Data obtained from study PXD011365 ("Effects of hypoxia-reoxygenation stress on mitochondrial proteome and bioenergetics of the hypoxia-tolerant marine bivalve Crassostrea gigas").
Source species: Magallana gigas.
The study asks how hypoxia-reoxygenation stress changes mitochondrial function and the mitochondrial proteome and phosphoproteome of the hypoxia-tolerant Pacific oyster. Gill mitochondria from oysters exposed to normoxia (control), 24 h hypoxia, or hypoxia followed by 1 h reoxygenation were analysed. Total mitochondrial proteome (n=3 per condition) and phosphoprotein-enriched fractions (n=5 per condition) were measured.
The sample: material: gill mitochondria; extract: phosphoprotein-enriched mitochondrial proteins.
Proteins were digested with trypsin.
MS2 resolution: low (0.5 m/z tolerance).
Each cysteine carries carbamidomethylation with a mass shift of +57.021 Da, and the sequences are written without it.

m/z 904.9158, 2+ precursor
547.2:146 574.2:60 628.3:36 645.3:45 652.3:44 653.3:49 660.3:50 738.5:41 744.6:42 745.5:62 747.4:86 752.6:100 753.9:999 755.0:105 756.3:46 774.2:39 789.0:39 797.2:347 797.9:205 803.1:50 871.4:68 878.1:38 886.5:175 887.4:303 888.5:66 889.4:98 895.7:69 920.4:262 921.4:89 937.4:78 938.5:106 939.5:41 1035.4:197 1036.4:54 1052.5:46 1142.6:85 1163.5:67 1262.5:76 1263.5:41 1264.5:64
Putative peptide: SVETQTQDPYINEER (confidence 0.99)
Elemental formula: C75H117N21O31
Calculated monoisotopic mass: 1807.8224 Da
Mass error: -3.0 ppm
Matched intensity: 31%
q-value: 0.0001
Source protein: Ig-like domain-containing protein (A0A8W8IX23)
Observed mass: 1807.817 Da
Annotated peaks: y4 (547.2) | b6-H2O (628.3) | y5 (660.3) | y12^2 (747.4) | b7-H2O (756.3) | b7 (774.2) | b8-H2O (871.4) | b8 (889.4) | y7 (920.4) | y7 isotope (921.4) | y8 (1035.4) | y8 isotope (1036.4) | y9 (1163.5) | b11 (1262.5) | b11 isotope (1263.5) | y10 (1264.5)